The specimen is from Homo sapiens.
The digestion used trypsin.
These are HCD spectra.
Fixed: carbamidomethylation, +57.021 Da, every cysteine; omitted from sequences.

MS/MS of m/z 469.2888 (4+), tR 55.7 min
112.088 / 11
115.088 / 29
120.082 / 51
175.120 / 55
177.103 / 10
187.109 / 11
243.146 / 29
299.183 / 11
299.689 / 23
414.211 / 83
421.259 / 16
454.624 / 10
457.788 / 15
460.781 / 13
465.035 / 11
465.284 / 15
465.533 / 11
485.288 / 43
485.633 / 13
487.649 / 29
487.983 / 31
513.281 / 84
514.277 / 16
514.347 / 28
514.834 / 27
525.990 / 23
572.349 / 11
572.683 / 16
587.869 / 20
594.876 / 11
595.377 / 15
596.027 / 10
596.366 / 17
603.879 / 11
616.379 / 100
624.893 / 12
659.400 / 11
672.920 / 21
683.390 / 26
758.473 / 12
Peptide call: AARDVLGFLRVVRFVR (90%)
Theoretical neutral mass: 1873.1163 Da | Error: +5.2 ppm | Intensity explained: 74% | Cleavages seen: 7 of 15 | Source protein: Voltage-gated potassium channel KCNC4 (KCNC4, Q03721) | Position in protein: 338-353
Labelled peaks: 175.120 = y1, 421.259 = y3, 624.893 = y10^2, 454.624 = y11^3, 487.649 = y12^3, 525.990 = y13^3, 299.183 = b3, 414.211 = b4, 513.281 = b5, 683.390 = b7, 659.400 = y5-NH3, 758.473 = y6-NH3, 457.788 = y7-NH3^2, 587.869 = y9-NH3^2, 616.379 = y10-NH3^2, 672.920 = y11-NH3^2, 115.088 = a2, 485.288 = a5, 465.035 = precursor-NH3^4, 112.088 = Imm-R-NH3, 120.082 = Imm-F, 465.284 = precursor-NH3^4 13C, 465.533 = precursor-NH3^4 13C2, 487.983 = y12^3 13C